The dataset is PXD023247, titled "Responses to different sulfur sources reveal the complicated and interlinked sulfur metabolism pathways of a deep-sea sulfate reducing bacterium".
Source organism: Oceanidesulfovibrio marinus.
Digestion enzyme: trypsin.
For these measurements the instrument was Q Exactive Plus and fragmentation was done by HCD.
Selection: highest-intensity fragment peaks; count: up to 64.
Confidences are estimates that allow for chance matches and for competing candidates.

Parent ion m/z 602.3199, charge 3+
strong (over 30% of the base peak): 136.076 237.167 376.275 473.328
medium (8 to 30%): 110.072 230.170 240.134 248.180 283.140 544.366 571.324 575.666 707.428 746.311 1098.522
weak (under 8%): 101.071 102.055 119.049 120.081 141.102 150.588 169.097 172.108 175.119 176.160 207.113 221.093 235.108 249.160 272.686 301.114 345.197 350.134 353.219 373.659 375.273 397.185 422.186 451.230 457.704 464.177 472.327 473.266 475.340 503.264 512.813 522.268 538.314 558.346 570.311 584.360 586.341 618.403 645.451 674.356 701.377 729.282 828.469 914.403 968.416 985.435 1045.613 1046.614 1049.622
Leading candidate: YGENPGQPAALYAPK[TMT6plex] (99%)
PTMs: a TMT 6/10/11-plex tag on K15 | Calculated monoisotopic mass: 1803.9358 Da | Precursor mass error: +1.1 ppm | Matched intensity: 72% | Bonds covered: 10 of 14 | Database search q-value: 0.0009 | Protein's organism: Oceanidesulfovibrio marinus | Precursor neutral mass: 1803.938 Da
Identified fragments:
101.071	immonium Q
102.055	immonium E
136.076	immonium Y
141.102	internal PA-CO
169.097	internal PA
207.113	internal YA-CO
221.093	b2
230.170	whole tag
235.108	internal YA
237.167	y2 2+
240.134	internal PAA
272.686	y3 2+
283.140	internal PGQ
301.114	internal GEN
350.134	b3
353.219	internal PAAL
376.275	y1
397.185	internal NPGQ
451.230	internal PGQPA
464.177	b4
473.328	y2
522.268	internal PGQPAA
544.366	y3
707.428	y4
729.282	b7-NH3
746.311	b7
914.403	b9
968.416	b10-NH3
985.435	b10
1098.522	b11